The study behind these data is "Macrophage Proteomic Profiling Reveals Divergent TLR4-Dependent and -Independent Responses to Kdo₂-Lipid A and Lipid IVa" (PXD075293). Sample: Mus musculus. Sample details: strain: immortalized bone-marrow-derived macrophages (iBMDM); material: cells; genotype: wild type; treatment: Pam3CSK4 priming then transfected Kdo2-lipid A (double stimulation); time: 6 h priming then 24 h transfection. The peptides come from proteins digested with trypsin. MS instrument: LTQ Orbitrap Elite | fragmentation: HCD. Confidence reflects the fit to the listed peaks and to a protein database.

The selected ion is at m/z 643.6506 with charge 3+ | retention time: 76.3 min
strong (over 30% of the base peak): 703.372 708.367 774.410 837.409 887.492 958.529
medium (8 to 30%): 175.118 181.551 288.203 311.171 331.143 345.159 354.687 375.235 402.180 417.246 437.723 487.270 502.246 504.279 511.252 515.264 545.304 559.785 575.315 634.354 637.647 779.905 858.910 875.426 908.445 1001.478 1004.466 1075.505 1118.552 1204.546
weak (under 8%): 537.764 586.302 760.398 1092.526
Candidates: {"QLVH[Carbamidomethyl]ELDEAEYQEIR": "35%", "QLVHE[Carbamidomethyl]LDEAEYQEIR": "20%", "QLVHELD[Carbamidomethyl]EAEYQEIR": "5%", "[Carbamidomethyl]-QLVHELDEAEYQEIR": "5%", "none of these": "35%"}
Assignments, assuming the first:
175.118  y1
288.203  y2
354.687  y5²⁺
417.246  y3
437.723  b7-H2O²⁺
502.246  b8-H2O²⁺
511.252  b8²⁺
537.764  b9-H2O²⁺
545.304  y4
637.647  prec-H2O³⁺
708.367  y5
760.398  b6-NH3
837.409  y6
875.426  b7-NH3
908.445  y7
1004.466  b8-NH3
1075.505  b9-NH3
1092.526  b9
1204.546  b10-NH3